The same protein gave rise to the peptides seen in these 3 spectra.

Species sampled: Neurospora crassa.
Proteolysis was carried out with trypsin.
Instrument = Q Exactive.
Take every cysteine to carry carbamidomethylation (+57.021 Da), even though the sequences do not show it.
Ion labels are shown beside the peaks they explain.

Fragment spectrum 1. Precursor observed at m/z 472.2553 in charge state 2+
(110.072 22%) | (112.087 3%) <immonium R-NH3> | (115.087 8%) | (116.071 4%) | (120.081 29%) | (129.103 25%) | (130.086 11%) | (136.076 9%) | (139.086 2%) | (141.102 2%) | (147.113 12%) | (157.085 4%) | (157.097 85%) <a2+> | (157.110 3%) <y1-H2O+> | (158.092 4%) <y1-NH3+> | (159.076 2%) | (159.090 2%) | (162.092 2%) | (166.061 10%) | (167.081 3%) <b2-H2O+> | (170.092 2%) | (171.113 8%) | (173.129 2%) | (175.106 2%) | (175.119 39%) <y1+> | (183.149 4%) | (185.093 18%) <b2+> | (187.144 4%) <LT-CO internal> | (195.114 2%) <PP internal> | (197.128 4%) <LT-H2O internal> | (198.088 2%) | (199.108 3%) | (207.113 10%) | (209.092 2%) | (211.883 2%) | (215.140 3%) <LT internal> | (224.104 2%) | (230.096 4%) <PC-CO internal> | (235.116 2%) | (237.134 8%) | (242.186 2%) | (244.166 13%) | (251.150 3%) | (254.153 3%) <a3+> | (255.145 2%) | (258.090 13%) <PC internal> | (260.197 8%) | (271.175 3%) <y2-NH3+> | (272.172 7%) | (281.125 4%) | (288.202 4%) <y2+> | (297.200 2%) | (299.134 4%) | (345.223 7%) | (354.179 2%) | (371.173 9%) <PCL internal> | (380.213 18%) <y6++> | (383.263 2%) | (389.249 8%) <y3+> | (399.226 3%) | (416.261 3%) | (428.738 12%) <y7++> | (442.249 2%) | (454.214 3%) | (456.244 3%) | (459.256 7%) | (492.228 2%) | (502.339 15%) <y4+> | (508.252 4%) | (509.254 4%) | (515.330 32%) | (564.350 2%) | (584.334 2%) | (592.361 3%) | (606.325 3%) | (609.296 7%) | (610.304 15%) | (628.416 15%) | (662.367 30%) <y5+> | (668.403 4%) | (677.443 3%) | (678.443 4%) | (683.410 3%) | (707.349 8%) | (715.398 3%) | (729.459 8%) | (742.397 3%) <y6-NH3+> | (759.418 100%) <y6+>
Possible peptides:
1. SPPCLTIR, 0.99

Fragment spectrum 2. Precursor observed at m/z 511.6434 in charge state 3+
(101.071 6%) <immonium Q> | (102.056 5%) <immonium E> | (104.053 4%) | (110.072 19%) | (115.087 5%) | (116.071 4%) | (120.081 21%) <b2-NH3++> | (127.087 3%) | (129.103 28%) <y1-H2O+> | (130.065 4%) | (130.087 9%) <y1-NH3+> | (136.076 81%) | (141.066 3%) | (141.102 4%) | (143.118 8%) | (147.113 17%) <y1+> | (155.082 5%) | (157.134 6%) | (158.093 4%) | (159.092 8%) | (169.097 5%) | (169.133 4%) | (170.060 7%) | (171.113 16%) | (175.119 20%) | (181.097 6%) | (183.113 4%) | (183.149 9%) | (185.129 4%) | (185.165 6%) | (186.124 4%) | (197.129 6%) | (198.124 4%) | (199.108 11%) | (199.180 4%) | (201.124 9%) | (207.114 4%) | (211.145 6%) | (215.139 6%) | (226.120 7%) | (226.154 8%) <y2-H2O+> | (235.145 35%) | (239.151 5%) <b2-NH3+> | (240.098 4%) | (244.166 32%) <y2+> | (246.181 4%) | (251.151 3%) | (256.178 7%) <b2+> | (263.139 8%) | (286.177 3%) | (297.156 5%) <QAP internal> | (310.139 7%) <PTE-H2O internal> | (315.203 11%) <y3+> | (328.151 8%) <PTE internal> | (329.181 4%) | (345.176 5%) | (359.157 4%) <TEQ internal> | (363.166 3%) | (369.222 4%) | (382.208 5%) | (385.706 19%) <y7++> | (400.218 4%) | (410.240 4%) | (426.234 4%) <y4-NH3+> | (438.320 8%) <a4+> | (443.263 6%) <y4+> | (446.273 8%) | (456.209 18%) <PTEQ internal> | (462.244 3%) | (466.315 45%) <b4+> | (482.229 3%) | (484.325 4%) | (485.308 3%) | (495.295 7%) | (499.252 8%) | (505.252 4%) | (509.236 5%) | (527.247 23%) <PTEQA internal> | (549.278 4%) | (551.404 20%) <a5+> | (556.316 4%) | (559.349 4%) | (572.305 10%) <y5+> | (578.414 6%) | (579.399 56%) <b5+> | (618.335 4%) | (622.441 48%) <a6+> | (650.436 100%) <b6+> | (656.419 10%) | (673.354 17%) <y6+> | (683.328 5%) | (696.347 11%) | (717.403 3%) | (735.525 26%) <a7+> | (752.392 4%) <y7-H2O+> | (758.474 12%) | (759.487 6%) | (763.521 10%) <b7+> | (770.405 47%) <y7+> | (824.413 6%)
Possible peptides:
1. RVPLIAIPTEQAPK, 0.99

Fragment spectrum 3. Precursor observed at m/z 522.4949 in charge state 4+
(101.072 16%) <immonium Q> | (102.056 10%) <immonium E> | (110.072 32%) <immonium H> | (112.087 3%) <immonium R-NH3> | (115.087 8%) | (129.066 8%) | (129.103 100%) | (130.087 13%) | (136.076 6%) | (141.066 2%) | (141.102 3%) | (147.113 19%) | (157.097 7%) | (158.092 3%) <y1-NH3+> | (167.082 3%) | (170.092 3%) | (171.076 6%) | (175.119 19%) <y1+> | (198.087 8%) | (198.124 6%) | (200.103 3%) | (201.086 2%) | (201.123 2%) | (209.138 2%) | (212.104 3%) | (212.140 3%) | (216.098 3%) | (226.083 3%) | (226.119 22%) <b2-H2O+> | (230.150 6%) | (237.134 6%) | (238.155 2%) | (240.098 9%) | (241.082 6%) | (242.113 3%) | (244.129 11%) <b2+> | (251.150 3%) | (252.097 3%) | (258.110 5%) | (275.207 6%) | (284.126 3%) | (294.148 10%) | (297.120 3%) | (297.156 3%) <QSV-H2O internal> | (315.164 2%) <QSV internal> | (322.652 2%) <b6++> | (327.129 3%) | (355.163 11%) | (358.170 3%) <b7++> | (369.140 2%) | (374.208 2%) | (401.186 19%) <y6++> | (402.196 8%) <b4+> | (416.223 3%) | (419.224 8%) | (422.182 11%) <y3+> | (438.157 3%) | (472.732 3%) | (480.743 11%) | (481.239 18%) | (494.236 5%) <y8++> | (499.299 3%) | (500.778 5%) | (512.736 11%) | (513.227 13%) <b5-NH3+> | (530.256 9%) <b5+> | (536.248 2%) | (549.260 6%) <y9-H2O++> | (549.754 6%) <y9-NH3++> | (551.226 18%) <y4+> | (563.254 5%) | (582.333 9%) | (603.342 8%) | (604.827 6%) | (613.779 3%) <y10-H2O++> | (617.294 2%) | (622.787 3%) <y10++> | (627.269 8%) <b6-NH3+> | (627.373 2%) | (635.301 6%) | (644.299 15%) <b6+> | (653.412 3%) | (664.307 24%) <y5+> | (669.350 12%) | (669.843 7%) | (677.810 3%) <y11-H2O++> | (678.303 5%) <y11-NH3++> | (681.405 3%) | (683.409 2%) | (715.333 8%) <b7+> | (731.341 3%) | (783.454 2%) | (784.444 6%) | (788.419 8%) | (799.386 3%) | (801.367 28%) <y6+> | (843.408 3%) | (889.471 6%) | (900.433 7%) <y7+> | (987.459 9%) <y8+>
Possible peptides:
1. KDSAQNAQEQSVHIESCR, 0.99

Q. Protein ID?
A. Cell wall biogenesis protein phosphatase Ssd1 (gul-1, Q1K842).

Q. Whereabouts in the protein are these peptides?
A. RVPLIAIPTEQAPK (643-656), KDSAQNAQEQSVHIESCR (1099-1116), SPPCLTIR (1351-1358).

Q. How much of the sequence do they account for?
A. They cover 40 of 1365 residues (3%).